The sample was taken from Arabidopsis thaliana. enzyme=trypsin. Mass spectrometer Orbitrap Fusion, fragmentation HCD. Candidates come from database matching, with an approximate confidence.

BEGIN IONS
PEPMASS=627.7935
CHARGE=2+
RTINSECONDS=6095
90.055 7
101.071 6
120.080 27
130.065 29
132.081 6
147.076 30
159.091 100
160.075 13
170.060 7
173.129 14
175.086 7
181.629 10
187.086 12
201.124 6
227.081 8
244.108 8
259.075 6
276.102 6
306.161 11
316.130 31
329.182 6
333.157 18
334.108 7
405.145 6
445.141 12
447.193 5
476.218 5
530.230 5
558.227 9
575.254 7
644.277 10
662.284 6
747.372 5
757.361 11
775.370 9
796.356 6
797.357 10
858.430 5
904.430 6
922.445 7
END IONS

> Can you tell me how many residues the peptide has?
It has 11 residues.

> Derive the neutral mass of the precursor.
Neutral mass = 2 × (m/z − 1.00728) = 1253.572 Da.

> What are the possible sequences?
SIQM(ox)EGLFWGA
ID confidence: high
Other possibilities: none found

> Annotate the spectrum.
90.055: y1 | 101.071: imm(Q) | 120.080: imm(F) | 147.076: y2 | 159.091: imm(W) | 173.129: a2 | 201.124: b2 | 244.108: int. WG | 276.102: int. QM(ox) | 329.182: b3 | 333.157: y3 | 334.108: int. M(ox)EG | 405.145: int. QM(ox)E | 447.193: int. M(ox)EGL | 476.218: b4 | 644.277: b6-H2O | 662.284: b6 | 747.372: a7 | 757.361: b7-H2O | 775.370: b7 | 904.430: b8-H2O | 922.445: b8

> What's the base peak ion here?
It is imm(W) at m/z 159.091: the immonium ion of tryptophan.